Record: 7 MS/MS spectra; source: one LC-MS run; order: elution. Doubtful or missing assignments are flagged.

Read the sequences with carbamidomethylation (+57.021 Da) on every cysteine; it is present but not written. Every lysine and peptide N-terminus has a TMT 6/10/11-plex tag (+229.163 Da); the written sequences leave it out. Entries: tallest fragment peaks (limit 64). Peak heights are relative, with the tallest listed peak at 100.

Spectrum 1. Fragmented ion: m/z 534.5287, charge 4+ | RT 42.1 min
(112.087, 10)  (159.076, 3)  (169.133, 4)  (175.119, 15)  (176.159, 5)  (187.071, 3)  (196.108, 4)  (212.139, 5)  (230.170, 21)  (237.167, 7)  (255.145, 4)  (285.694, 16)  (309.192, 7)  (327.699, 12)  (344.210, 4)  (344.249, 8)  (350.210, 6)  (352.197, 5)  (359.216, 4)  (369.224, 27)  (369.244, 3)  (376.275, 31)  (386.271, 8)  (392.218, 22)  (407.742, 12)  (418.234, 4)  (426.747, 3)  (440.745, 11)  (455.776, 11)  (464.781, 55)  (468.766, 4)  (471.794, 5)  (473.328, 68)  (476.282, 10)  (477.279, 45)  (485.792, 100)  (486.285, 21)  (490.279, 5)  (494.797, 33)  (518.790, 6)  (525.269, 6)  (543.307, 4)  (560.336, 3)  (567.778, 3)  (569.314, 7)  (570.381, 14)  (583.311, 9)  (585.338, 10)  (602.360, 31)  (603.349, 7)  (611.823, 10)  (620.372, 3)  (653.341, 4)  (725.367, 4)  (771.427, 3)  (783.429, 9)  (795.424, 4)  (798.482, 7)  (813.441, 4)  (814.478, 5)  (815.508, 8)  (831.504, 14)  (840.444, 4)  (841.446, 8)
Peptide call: SRSPGS[+79.9663]PVGEGTGSPPK
Confidence: almost certain
Mods: phosphorylation on S6
Molecular formula: C82[13C]8H150N23[15N]2O32P
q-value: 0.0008
Source protein: Alpha-adducin (ADD1, P35611)
Protein positions: 353-369
Residues whose order the peaks leave open: S1-S3, P4-G9, E10-S14
Assignments: 376.275 (y1), 473.328 (y2), 237.167 (y2++), 570.381 (y3), 285.694 (y3++), 560.336 (b3), 567.778 (b9++), 543.307 (b3-NH3), 783.429 (b6-H3PO4), 392.218 (b6-H3PO4++), 440.745 (b7-H3PO4++), 490.279 (b8-H3PO4++), 518.790 (b9-H3PO4++), 583.311 (b10-H3PO4++), 611.823 (b11-H3PO4++), 112.087 (imm(R-NH3)), 230.170 (whole tag)

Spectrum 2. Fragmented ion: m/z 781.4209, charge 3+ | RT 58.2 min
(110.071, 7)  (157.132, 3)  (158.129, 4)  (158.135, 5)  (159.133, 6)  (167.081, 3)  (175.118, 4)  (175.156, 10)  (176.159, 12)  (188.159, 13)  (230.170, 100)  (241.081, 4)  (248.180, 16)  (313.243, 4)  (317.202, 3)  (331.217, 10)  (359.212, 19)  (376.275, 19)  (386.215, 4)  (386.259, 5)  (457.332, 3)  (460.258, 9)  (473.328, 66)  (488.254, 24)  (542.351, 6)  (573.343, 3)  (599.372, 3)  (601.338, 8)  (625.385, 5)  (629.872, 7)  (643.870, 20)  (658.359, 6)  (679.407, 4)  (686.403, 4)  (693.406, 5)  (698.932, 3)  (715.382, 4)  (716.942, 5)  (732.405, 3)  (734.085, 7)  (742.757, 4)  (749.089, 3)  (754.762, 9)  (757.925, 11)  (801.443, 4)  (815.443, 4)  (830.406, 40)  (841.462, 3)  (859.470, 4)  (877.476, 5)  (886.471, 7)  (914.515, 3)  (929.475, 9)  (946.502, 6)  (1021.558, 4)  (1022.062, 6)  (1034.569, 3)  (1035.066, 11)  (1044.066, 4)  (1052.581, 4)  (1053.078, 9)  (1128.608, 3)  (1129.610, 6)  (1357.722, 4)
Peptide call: EELGGDVKVESTS[+79.9663]PK
Confidence: highly likely
Mods: phosphorylation on S13
Molecular formula: C90[13C]12H172N20[15N]3O36P
Source protein: Lysine-specific demethylase 5C (KDM5C, P41229)
Protein positions: 275-289
Residues whose order the peaks leave open: T12-S13
Assignments: 376.275 (y1), 473.328 (y2), 359.212 (b1), 488.254 (b2), 601.338 (b3), 658.359 (b4), 715.382 (b5), 830.406 (b6), 929.475 (b7), 643.870 (b8++), 693.406 (b9++), 757.925 (b10++), 801.443 (b11++), 542.351 (y3-H3PO4), 859.470 (y6-H3PO4), 886.471 (b13-H3PO4++), 331.217 (a1), 460.258 (a2), 573.343 (a3), 457.332 (int(VK)), 230.170 (whole tag)

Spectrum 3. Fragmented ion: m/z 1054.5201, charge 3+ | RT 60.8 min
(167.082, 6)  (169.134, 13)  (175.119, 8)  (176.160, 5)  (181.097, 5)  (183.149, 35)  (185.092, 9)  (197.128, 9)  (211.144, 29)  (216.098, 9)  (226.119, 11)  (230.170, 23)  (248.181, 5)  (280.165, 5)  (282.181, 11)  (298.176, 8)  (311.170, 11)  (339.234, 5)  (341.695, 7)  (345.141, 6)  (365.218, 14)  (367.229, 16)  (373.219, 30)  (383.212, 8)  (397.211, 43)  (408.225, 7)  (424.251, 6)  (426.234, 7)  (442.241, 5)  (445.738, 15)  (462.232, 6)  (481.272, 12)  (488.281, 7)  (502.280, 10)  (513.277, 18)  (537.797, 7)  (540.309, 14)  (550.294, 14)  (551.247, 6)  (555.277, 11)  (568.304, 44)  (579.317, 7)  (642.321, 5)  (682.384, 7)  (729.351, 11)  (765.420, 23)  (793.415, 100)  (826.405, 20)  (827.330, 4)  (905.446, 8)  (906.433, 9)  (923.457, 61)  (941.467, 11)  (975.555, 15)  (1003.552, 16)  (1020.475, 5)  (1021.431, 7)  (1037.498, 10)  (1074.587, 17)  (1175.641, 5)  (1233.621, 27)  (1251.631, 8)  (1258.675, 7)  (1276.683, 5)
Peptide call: HGGSPQPLATTPLSQEPVNPPSEAS[+79.9663]PTR
Confidence: almost certain
Mods: phosphorylation on S25
Molecular formula: C130[13C]4H215N37[15N]O48P
Source protein: Serine/arginine repetitive matrix protein 2 (SRRM2, Q9UQ35)
Protein positions: 374-401
Residues whose order the peaks leave open: P5-Q6, P12-N19, S22-S25, P26-T27
Assignments: 175.119 (y1), 373.219 (y3), 827.330 (y7), 1021.431 (y9), 367.229 (b1), 424.251 (b2), 481.272 (b3), 568.304 (b4), 793.415 (b6), 397.211 (b6++), 445.738 (b7++), 1003.552 (b8), 502.280 (b8++), 1074.587 (b9), 537.797 (b9++), 1175.641 (b10), 1276.683 (b11), 442.241 (y4-H3PO4), 513.277 (y5-H3PO4), 642.321 (y6-H3PO4), 729.351 (y7-H3PO4), 826.405 (y8-H3PO4), 923.457 (y9-H3PO4), 462.232 (y9-H3PO4++), 1037.498 (y10-H3PO4), 1233.621 (y12-H3PO4), 550.294 (b4-H2O), 579.317 (b10-H2O++), 1258.675 (b11-H2O), 339.234 (a1), 540.309 (a4), 765.420 (a6), 975.555 (a8), 167.082 (int(SP-H2O)), 169.134 (int(PV-CO)), 183.149 (int(PL-CO)), 185.092 (int(SP)), 197.128 (int(PV)), 211.144 (int(PL)), 216.098 (int(SQ)), 226.119 (int(PQ)), 280.165 (int(PLS-H2O)), 282.181 (int(PLA)), 298.176 (int(PLS)), 311.170 (int(PVN)), 345.141 (int(SQE)), 408.225 (int(PVNP)), 426.234 (int(PLSQ)), 555.277 (int(PLSQE)), 230.170 (whole tag)

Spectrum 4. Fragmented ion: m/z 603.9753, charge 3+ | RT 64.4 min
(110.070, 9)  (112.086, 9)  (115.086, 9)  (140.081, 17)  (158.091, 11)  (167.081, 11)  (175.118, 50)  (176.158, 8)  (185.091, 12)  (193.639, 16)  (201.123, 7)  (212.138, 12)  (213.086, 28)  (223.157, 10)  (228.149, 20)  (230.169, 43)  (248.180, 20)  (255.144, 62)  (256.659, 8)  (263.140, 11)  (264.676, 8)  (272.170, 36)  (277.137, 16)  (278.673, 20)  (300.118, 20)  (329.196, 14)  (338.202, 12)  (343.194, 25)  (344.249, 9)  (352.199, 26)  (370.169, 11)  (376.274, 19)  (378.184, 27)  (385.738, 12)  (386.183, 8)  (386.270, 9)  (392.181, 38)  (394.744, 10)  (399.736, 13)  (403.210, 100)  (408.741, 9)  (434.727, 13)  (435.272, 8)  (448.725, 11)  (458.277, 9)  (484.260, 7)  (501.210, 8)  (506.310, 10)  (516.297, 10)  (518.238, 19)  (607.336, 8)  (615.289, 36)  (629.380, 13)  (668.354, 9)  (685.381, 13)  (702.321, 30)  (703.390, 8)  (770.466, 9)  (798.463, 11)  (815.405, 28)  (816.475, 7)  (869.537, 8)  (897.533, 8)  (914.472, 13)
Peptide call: RS[+79.9663]TELVLSPDMPR
Confidence: highly likely
Mods: phosphorylation on S2
Molecular formula: C71[13C]4H130N20[15N]O26PS
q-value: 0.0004
Source protein: RB1-inducible coiled-coil protein 1 (RB1CC1, Q8TDY2)
Protein positions: 236-248
Residues whose order the peaks leave open: T3-E4
Assignments: 175.118 (y1), 272.170 (y2), 403.210 (y3), 518.238 (y4), 615.289 (y5), 702.321 (y6), 815.405 (y7), 914.472 (y8), 386.270 (b1), 193.639 (b1++), 277.137 (b2++), 392.181 (b4++), 448.725 (b5++), 158.091 (y1-NH3), 255.144 (y2-NH3), 386.183 (y3-NH3), 501.210 (y4-NH3), 228.149 (b2-H3PO4++), 278.673 (b3-H3PO4++), 685.381 (b4-H3PO4), 343.194 (b4-H3PO4++), 798.463 (b5-H3PO4), 399.736 (b5-H3PO4++), 897.533 (b6-H3PO4), 167.081 (int(SP-H2O)), 185.091 (int(SP)), 201.123 (int(LS)), 213.086 (int(PD)), 300.118 (int(SPD)), 112.086 (imm(R-NH3)), 230.169 (whole tag)

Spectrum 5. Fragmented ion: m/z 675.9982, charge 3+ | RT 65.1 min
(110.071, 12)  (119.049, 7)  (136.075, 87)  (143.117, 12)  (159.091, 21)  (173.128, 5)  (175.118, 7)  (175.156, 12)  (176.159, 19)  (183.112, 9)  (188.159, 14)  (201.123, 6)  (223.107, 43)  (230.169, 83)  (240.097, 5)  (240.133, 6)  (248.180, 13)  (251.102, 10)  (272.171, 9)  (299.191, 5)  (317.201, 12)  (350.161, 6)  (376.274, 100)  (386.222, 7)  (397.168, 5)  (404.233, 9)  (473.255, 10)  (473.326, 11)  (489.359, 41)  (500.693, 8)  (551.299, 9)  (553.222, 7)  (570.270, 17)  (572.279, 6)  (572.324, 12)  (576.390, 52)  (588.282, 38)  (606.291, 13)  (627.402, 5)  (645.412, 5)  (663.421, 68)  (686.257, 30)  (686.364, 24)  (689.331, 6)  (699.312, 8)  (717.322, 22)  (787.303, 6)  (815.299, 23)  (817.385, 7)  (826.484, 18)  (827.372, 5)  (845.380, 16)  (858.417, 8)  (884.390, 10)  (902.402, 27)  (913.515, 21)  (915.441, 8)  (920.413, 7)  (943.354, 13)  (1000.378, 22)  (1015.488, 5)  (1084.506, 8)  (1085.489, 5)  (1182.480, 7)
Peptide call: SSS[+79.9663]DEQGLSYSSLK
Confidence: more likely than not
Alternatives: SS[+79.9663]SDEQGLSYSSLK, less likely; S[+79.9663]SSDEQGLSYSSLK, less likely
Positional isomers that this scan does not fully resolve.
Source protein: Interleukin-1 receptor accessory protein (IL1RAP, Q9NPH3)
Protein positions: 555-568
Assignments (best match): 376.274 (y1), 489.359 (y2), 576.390 (y3), 663.421 (y4), 826.484 (y5), 913.515 (y6), 317.201 (b1), 404.233 (b2), 686.257 (b4), 815.299 (b5), 943.354 (b6), 1000.378 (b7), 645.412 (y4-H2O), 386.222 (b2-H2O), 473.255 (b3-H3PO4), 553.222 (b3-H2O), 588.282 (b4-H3PO4), 717.322 (b5-H3PO4), 845.380 (b6-H3PO4), 902.402 (b7-H3PO4), 1015.488 (b8-H3PO4), 1182.480 (b9-H2O), 787.303 (a5), 173.128 (int(LS-CO)), 183.112 (int(LS-H2O)), 201.123 (int(LS)), 223.107 (int(SY-CO)), 251.102 (int(SY)), 136.075 (imm(Y)), 230.169 (whole tag)

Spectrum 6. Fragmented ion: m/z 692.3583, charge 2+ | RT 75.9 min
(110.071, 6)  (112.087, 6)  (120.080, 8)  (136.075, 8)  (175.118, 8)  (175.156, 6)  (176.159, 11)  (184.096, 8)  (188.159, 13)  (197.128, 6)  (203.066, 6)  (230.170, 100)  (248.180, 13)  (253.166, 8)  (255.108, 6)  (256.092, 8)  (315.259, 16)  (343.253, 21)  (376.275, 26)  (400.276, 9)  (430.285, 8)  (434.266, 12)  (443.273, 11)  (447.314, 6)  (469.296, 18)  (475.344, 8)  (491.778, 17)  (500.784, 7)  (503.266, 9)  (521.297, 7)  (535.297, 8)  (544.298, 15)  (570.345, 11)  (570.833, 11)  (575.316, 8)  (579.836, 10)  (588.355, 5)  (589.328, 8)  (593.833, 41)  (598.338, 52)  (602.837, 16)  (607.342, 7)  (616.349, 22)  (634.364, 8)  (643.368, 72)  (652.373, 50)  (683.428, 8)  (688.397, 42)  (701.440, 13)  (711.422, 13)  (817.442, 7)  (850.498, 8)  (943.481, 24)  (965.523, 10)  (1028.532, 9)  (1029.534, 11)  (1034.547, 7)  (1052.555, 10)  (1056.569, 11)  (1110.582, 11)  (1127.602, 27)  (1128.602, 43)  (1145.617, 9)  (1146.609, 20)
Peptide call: LGS[+79.9663]EIRDSVV
Confidence: almost certain
Mods: phosphorylation on S3
Molecular formula: C53[13C]4H100N14[15N]O22P
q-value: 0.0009
Source protein: Semaphorin-4B (SEMA4B, Q9NPR2)
Protein positions: 828-837
Residues whose order the peaks leave open: R6-V10
Assignments: 575.316 (y5), 688.397 (y6), 817.442 (y7), 343.253 (b1), 400.276 (b2), 943.481 (y9-H3PO4), 469.296 (b3-H3PO4), 598.338 (b4-H3PO4), 711.422 (b5-H3PO4), 434.266 (b6-H3PO4++), 491.778 (b7-H3PO4++), 535.297 (b8-H3PO4++), 315.259 (a1), 643.368 (p-H3PO4++), 112.087 (imm(R-NH3)), 230.170 (whole tag)

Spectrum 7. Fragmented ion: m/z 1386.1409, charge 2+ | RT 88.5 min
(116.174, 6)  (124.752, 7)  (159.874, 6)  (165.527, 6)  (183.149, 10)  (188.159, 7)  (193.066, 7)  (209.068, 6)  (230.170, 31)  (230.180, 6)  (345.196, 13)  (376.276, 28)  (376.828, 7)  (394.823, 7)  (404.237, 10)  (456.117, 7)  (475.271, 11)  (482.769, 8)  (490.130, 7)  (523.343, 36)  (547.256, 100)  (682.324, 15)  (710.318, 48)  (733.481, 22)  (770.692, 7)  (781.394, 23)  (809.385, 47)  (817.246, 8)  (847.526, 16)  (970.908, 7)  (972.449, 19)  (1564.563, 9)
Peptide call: DSDYVYPSLES[+79.9663]DEDNPIFK
Confidence: about even
Alternatives: DSDYVYPS[+79.9663]LESDEDNPIFK, about even
Positional isomers that this scan does not fully resolve.
Source protein: Lysine-specific demethylase PHF2 (PHF2, O75151)
Protein positions: 872-890
Assignments (best match): 376.276 (y1), 523.343 (y2), 733.481 (y4), 847.526 (y5), 345.196 (b1), 547.256 (b3), 710.318 (b4), 809.385 (b5), 972.449 (b6), 404.237 (a2), 682.324 (a4), 781.394 (a5), 230.170 (whole tag)

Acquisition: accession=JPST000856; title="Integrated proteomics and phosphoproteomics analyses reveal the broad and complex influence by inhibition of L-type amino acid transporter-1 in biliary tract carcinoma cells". The sample is from Homo sapiens. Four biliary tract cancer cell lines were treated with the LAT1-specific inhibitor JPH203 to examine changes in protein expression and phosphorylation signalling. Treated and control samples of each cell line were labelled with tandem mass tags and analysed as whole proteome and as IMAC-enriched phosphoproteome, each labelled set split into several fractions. Experimental condition: strain: KKU-213; material: biliary tract cancer cells; extract: IMAC phosphopeptide enrichment. The protein sample was treated with trypsin for digestion. Acquisition was done on Q Exactive.